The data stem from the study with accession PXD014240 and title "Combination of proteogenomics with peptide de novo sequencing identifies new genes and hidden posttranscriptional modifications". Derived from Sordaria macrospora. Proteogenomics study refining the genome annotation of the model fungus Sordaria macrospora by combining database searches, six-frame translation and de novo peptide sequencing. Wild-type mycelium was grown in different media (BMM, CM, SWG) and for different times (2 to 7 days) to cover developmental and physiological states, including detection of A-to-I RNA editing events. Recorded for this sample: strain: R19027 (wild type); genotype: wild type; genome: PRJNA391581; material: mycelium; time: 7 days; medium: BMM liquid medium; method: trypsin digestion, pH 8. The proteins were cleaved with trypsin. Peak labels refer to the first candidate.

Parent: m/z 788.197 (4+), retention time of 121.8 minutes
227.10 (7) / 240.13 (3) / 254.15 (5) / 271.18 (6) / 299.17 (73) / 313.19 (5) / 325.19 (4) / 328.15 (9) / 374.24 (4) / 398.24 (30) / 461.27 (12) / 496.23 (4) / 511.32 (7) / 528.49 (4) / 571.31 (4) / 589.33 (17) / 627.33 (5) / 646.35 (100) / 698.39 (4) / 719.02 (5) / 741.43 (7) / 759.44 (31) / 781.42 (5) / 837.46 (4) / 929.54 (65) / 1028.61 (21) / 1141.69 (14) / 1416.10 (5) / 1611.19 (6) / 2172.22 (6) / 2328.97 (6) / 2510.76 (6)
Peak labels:
y3: 374.24
y4: 461.27
y6: 589.33
y7: 646.35
y8: 759.44
y10: 929.54
y11: 1028.61
y12: 1141.69
b3: 299.17
b4: 398.24
b5: 511.32
y6-H2O: 571.31
y8-H2O: 741.43
b7-NH3: 698.39
a3: 271.18
internal-PE: 227.10
internal-PGV: 254.15
internal-ALGA: 313.19
internal-PGVA: 325.19
internal-PET: 328.15
internal-PETSVL: 627.33
Assignment: NAIVIGFPGVALGASQPETSVLVGLLGGASNIK (confidence 0.90)
Elemental formula: C142H237N37O43; Source protein: Cytochrome b-c1 complex subunit 2, mitochondrial (SMACR_07797, A0A8S8ZML6); Species: Sordaria macrospora; Precursor neutral mass: 3148.759 Da; Order taken from the database: N1-I3, G6-V21, G24-L25, G28-A29, N31-K33